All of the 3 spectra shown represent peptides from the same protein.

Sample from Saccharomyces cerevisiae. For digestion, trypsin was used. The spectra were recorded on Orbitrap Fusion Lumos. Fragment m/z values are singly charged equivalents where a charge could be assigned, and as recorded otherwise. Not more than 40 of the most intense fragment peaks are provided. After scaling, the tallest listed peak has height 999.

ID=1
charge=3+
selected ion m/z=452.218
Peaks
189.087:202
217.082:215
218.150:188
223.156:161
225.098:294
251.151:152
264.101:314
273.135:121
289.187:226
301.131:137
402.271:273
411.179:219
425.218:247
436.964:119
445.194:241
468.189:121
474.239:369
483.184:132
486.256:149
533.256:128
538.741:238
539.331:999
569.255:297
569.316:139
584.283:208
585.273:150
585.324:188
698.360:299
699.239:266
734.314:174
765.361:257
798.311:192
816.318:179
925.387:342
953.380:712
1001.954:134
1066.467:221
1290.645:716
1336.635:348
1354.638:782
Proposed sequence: HSEEM[+15.9949]SVHIAAK
Posterior probability: 99%
Fragment ions:
218.150  y2
225.098  b2
289.187  y3
402.271  y4
468.189  b8-H2O²⁺
483.184  b4
539.331  y5
569.255  b10²⁺
699.239  b6-H2O
798.311  b7-H2O
816.318  b7
925.387  a8
953.380  b8
1066.467  b9
1354.638  parent

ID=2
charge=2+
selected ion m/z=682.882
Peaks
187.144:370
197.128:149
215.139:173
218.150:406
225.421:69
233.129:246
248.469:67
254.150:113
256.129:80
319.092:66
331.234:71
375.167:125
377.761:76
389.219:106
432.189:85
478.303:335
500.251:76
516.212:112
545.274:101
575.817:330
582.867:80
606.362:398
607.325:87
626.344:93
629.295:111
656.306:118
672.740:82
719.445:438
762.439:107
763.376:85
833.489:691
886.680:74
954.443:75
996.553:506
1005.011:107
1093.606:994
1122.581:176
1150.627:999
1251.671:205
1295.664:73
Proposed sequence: ITGPYNIQFIAK
Posterior probability: 99%
Fragment ions:
187.144  a2
197.128  b2-H2O
215.139  b2
218.150  y2
254.150  b3-H2O
256.129  internal TGP
331.234  y3
375.167  internal PYN
389.219  internal IQF
432.189  internal GPYN
478.303  y4
575.817  y10²⁺
606.362  y5
626.344  y11²⁺
629.295  b6-NH3
719.445  y6
763.376  internal PYNIQF
833.489  y7
996.553  y8
1093.606  y9
1150.627  y10
1251.671  y11

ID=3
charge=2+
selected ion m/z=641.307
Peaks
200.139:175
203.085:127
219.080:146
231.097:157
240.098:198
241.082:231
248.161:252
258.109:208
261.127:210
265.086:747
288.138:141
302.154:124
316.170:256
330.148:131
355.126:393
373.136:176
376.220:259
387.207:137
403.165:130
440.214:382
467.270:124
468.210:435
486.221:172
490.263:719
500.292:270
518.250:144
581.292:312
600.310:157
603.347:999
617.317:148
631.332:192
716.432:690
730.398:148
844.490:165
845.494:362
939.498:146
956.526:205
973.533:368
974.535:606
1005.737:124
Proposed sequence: MALLAMVMGVDM
Posterior probability: 99%
Fragment ions:
203.085  b2
265.086  y2
316.170  b3
403.165  y4-H2O
500.292  b5
631.332  b6
730.398  b7

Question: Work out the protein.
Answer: Multifunctional protein URA2 (URA2, P07259).